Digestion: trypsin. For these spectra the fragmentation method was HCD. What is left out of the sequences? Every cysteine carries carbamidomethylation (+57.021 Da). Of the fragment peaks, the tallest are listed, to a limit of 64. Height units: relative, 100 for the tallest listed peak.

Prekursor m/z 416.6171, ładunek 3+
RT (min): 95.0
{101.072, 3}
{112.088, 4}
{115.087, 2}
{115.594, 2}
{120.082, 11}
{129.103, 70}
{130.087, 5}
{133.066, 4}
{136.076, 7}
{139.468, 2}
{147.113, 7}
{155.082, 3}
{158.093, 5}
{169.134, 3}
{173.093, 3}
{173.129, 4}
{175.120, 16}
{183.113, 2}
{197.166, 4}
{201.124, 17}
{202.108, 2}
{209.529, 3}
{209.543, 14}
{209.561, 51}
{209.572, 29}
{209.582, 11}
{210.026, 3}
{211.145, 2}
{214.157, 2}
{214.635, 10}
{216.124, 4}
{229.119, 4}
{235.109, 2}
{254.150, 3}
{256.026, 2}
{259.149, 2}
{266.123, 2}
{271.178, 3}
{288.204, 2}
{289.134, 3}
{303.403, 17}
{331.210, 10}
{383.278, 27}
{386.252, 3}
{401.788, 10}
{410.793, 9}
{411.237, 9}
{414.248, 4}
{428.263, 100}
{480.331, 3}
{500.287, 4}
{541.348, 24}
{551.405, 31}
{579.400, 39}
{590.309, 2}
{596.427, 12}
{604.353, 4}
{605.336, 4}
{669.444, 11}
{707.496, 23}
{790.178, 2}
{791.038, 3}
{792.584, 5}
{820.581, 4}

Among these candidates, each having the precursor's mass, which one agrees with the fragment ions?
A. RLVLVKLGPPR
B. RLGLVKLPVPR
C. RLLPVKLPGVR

Chosen: C (RLLPVKLPGVR). In terms of matched b and y ions, the counts are 1 for A, 1 for B and 13 for C.

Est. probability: 0.99
Peak annotations:
mz,ion
112.088,imm. R-NH3
155.082,internal PG
158.093,y1-NH3
175.120,y1
211.145,internal LP
214.635,y4++
254.150,internal PGV
271.178,y5++
331.210,y3
383.278,b3
401.788,b7-H2O++
410.793,b7++
411.237,y4-NH3
428.263,y4
480.331,b4
541.348,y5
551.405,a5
579.400,b5
669.444,y6
707.496,b6
792.584,a7
820.581,b7